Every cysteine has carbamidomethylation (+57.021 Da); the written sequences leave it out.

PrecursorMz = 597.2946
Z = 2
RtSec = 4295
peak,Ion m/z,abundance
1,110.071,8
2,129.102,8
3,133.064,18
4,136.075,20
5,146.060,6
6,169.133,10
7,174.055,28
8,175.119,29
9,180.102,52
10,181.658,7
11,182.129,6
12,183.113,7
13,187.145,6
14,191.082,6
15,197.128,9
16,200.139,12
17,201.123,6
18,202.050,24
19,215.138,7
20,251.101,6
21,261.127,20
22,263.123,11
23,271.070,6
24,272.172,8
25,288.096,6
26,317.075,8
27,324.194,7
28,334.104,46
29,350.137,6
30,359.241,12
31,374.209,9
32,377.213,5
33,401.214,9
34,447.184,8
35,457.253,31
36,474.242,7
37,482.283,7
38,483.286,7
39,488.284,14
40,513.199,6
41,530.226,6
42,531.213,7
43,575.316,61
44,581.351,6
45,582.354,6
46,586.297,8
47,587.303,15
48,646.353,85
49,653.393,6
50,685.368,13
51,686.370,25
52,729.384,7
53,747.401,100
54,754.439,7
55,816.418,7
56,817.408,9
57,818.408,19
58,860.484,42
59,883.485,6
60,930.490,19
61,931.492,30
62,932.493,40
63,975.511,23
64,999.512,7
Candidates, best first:
- W(diox)DLTASELAR (probable)
Mods: dioxidation on W1
Molecular formula: C51H80N14O19
Monoisotopic mass: 1192.5724 Da
Mass error: +1.9 ppm
Share of listed intensity explained: 43%
Cleavages seen: 8 of 9
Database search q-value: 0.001
Protein match: Dihydrolipoyl dehydrogenase (lpdC, P9WHH9)
Observed mass: 1192.575 Da
Peak assignments: 175.119 is y1 | 187.145 is internal-LT-CO | 191.082 is a1 | 197.128 is internal-LT-H2O | 215.138 is internal-LT | 334.104 is b2 | 359.241 is y3 | 447.184 is b3 | 488.284 is y4 | 530.226 is b4-H2O | 575.316 is y5 | 646.353 is y6 | 729.384 is y7-H2O | 747.401 is y7 | 860.484 is y8 | 975.511 is y9

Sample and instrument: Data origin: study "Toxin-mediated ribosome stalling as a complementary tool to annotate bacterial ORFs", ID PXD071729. Origin (species): Mycobacterium tuberculosis H37Rv. Proteins were subjected to digestion with trypsin. Instrument = Orbitrap Eclipse.